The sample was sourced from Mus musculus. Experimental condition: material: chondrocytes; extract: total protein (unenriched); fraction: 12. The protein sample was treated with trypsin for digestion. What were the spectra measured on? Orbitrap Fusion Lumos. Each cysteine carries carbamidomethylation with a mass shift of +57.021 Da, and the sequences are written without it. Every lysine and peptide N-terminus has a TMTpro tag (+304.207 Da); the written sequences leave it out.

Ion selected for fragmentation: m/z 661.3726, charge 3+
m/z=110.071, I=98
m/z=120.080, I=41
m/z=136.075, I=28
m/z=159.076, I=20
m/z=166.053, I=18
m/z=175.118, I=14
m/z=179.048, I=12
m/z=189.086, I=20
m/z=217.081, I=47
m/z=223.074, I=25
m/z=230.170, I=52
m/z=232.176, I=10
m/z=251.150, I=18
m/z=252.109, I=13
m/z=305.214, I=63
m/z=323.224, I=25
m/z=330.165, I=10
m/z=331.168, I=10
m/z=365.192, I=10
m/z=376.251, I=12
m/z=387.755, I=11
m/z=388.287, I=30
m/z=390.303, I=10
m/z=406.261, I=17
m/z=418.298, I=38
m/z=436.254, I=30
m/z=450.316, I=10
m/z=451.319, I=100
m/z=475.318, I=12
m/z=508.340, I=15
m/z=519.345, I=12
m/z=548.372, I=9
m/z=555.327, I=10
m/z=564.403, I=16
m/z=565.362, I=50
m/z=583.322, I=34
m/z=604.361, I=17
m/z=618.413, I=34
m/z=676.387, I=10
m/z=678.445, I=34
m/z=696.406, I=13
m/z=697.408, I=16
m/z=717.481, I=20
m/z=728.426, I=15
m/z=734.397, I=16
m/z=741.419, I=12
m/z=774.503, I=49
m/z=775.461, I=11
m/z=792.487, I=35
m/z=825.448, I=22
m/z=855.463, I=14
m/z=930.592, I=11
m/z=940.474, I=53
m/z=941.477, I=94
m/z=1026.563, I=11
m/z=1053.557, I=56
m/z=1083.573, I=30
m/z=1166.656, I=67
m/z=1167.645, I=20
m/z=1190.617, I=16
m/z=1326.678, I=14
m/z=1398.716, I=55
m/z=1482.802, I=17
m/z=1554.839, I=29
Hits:
  MFIEDLHNLNK (99%)
Modified residues: only the fixed ones
Calculated monoisotopic mass: 1981.0952 Da
Error: +0.4 ppm
Explained intensity: 39%
Backbone bonds with an ion: 10 of 10
From protein: Large ribosomal subunit protein mL51 (Mrpl51, Q9CPY1)
Location: 102-112
Taxon: Mus musculus
Measured neutral mass: 1981.096 Da
Fragment annotation:
m/z=110.071, I=98 [immonium H]
m/z=120.080, I=41 [immonium F]
m/z=136.075, I=28 [unknown]
m/z=159.076, I=20 [unknown]
m/z=166.053, I=18 [unknown]
m/z=175.118, I=14 [unknown]
m/z=179.048, I=12 [unknown]
m/z=189.086, I=20 [unknown]
m/z=217.081, I=47 [unknown]
m/z=223.074, I=25 [unknown]
m/z=230.170, I=52 [unknown]
m/z=232.176, I=10 [unknown]
m/z=251.150, I=18 [unknown]
m/z=252.109, I=13 [unknown]
m/z=305.214, I=63 [intact tag]
m/z=323.224, I=25 [unknown]
m/z=330.165, I=10 [unknown]
m/z=331.168, I=10 [unknown]
m/z=365.192, I=10 [int. LHN]
m/z=376.251, I=12 [unknown]
m/z=387.755, I=11 [unknown]
m/z=388.287, I=30 [unknown]
m/z=390.303, I=10 [unknown]
m/z=406.261, I=17 [unknown]
m/z=418.298, I=38 [unknown]
m/z=436.254, I=30 [b1+]
m/z=450.316, I=10 [unknown]
m/z=451.319, I=100 [y1+]
m/z=475.318, I=12 [unknown]
m/z=508.340, I=15 [unknown]
m/z=519.345, I=12 [unknown]
m/z=548.372, I=9 [unknown]
m/z=555.327, I=10 [a2+]
m/z=564.403, I=16 [unknown]
m/z=565.362, I=50 [y2+]
m/z=583.322, I=34 [b2+]
m/z=604.361, I=17 [unknown]
m/z=618.413, I=34 [unknown]
m/z=676.387, I=10 [unknown]
m/z=678.445, I=34 [y3+]
m/z=696.406, I=13 [b3+]
m/z=697.408, I=16 [unknown]
m/z=717.481, I=20 [unknown]
m/z=728.426, I=15 [unknown]
m/z=734.397, I=16 [unknown]
m/z=741.419, I=12 [unknown]
m/z=774.503, I=49 [unknown]
m/z=775.461, I=11 [y4-NH3+]
m/z=792.487, I=35 [y4+]
m/z=825.448, I=22 [b4+]
m/z=855.463, I=14 [unknown]
m/z=930.592, I=11 [unknown]
m/z=940.474, I=53 [b5+]
m/z=941.477, I=94 [unknown]
m/z=1026.563, I=11 [unknown]
m/z=1053.557, I=56 [b6+]
m/z=1083.573, I=30 [unknown]
m/z=1166.656, I=67 [unknown]
m/z=1167.645, I=20 [unknown]
m/z=1190.617, I=16 [b7+]
m/z=1326.678, I=14 [unknown]
m/z=1398.716, I=55 [unknown]
m/z=1482.802, I=17 [unknown]
m/z=1554.839, I=29 [unknown]